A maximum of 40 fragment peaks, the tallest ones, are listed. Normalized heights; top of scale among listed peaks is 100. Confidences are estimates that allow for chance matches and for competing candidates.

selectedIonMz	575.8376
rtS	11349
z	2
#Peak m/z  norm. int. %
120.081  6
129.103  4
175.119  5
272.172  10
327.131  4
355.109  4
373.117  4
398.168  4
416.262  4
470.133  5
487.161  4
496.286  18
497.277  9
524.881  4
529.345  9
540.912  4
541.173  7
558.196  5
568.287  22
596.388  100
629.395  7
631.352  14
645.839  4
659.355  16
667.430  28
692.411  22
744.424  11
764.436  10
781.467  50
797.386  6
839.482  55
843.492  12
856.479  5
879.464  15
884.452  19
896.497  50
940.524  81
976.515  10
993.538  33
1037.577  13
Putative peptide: LPTFYLLQR
Match probability: 0.99
Not ruled out: none in contention
Modifications: none; Error: +5.2 ppm; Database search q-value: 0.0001; From protein: Uncharacterized protein (BN1205_046140, B9QFP4); Protein positions: 301-309; Organism: Toxoplasma gondii; Measured neutral mass: 1149.661 Da; Residues the ladder does not order: L7-Q8
Fragment annotation:
120.081,immonium F
175.119,y1
416.262,y3
529.345,y4
692.411,y5
839.482,y6
940.524,y7
1037.577,y8
Apparently also in the isolation window: RLPEYPQVDDLLLR, 3+, precursor 576.32. Ions: b4 496.286, y5 629.395, b5 659.355, y6 744.424, y7 843.492

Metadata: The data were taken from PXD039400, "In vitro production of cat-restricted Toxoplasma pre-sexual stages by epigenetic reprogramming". Species listed for the study: Homo sapiens and Toxoplasma gondii RH. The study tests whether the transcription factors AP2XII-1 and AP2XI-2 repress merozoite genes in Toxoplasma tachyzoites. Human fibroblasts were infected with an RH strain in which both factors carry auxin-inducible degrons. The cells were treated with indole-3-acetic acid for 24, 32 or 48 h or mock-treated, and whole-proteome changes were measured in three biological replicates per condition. Experimental condition: strain: RH AP2XII-1 mAID / AP2XI-2 mAID; material: infected human foreskin fibroblast cells; genotype: AP2XII-1 and AP2XI-2 conditional double knockdown (auxin-inducible degron); treatment: indole-3-acetic acid (AP2 depletion); time: 48 h; medium: DMEM with 10% fetal bovine serum. Protease used: trypsin. Acquired on Q Exactive HF.